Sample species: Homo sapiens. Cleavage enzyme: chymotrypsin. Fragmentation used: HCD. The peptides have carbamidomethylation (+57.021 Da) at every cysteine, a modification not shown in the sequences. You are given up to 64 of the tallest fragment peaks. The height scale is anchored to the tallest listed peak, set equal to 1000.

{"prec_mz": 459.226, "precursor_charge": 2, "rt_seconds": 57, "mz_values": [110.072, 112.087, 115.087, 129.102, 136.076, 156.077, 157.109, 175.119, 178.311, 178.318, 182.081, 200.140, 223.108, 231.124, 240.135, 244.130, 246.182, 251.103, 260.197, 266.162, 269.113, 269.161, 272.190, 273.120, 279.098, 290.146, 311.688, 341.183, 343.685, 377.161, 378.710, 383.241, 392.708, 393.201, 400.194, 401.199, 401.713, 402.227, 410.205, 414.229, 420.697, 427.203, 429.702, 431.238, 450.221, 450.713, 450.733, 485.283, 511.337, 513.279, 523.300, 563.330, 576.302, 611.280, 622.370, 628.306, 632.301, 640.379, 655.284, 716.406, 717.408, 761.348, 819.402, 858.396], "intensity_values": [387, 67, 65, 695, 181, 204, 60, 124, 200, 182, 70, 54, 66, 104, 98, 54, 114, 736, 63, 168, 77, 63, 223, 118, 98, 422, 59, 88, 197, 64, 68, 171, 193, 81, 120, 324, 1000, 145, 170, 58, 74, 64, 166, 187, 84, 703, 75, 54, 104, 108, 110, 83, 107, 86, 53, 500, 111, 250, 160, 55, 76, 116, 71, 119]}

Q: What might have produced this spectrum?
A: RENLDRD
Match probability: 0.99
Could also be: n/a

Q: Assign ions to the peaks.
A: {"y_2": 290.146, "y_5": 632.301, "y_6": 761.348, "b_3": 400.194, "b_4": 513.279, "b_5": 628.306, "b_6 2+": 392.708, "y_2-NH3": 273.120, "b_5-NH3": 611.280, "a_4": 485.283, "prec-H2O 2+": 450.221, "prec-NH3 2+": 450.713, "Imm-R-NH3": 112.087}

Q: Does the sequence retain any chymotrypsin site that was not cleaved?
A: Missed cleavage count: 1; located after L4.

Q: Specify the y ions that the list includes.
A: y2, y5 and y6.

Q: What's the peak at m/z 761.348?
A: m/z 761.348 is labelled y_6, which refers to the last 6 residues (ENLDRD), charge 1+.